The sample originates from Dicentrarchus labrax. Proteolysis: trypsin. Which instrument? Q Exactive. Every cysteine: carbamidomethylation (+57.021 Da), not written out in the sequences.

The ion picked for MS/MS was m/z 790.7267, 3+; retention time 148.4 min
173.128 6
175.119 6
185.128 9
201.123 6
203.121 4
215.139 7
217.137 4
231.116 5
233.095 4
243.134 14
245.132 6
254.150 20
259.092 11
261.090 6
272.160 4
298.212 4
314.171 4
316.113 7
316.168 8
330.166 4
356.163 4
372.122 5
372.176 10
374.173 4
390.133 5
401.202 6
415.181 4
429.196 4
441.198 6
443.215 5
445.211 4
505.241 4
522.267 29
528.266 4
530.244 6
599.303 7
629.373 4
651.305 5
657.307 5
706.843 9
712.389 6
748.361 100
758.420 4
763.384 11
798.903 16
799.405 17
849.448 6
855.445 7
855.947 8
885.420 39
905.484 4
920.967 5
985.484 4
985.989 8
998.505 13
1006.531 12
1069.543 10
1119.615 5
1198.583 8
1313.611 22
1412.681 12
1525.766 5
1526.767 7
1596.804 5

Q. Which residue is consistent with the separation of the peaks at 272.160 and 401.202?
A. Delta = 129.042; match: glutamate (E) (residue mass 129.043).

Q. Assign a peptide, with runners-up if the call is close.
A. ASLEEMLALVDEALHPEPYSR
Est. probability: 99%
Also possible: none found

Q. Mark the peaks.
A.
173.128: SL-CO internal
175.119: y1
185.128: LA internal
201.123: SL internal
215.139: LE-CO internal
217.137: ML-CO internal
233.095: EM-CO internal
243.134: LE internal
245.132: ML internal
254.150: b3-H2O
259.092: EE internal
261.090: EM internal
272.160: b3
298.212: LAL internal
314.171: EAL internal
316.113: DEA internal
316.168: MLA internal
330.166: SLE internal
356.163: EML-H2O internal
372.122: EEM-H2O internal
372.176: LEE internal
374.173: EML internal
390.133: EEM internal
401.202: b4
415.181: VDEA internal
429.196: DEAL internal
443.215: y7(2+)
445.211: EMLA internal
505.241: y4-NH3
522.267: y4
530.244: b5
651.305: y5
657.307: y11(2+)
706.843: y12(2+)
748.361: y6
763.384: y13(2+)
798.903: y14(2+)
799.405: y14(2+) iso1
855.445: y15(2+)
855.947: y15(2+) iso1
885.420: y7
920.967: y16(2+)
985.484: y17(2+)
985.989: y17(2+) iso1
998.505: y8
1069.543: y9
1198.583: y10
1313.611: y11
1412.681: y12
1525.766: y13
1526.767: y13 iso1
1596.804: y14

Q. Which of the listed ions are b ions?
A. b3, b4 and b5.